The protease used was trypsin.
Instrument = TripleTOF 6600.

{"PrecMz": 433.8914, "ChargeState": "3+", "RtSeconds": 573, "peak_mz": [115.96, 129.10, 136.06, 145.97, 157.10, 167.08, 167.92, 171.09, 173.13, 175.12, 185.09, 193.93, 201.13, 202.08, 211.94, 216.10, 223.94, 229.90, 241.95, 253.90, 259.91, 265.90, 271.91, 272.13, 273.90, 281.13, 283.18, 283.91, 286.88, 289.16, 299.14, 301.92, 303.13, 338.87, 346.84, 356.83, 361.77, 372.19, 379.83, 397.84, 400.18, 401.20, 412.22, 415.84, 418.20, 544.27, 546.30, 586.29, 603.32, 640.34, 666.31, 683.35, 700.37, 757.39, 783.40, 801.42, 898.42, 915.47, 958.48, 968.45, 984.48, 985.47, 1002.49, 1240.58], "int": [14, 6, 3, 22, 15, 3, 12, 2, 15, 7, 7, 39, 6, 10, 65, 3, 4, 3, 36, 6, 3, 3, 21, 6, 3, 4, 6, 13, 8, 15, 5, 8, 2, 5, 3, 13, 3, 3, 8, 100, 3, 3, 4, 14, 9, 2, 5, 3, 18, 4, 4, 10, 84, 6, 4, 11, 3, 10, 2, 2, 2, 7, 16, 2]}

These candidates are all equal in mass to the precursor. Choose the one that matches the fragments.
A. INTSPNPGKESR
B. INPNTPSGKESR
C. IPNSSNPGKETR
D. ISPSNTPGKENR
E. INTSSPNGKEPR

Best fit: D

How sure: 99%
Fragment assignments:
175.12,y1
289.16,y2
418.20,y3
546.30,y4
603.32,y5
700.37,y6
801.42,y7
915.47,y8
1002.49,y9
201.13,b2
272.13,y2-NH3
586.29,y5-NH3
683.35,y6-NH3
783.40,y7-H2O
898.42,y8-NH3
984.48,y9-H2O
985.47,y9-NH3
173.13,a2
283.18,int PGK
303.13,int SNT
372.19,int KEN
412.22,int PGKE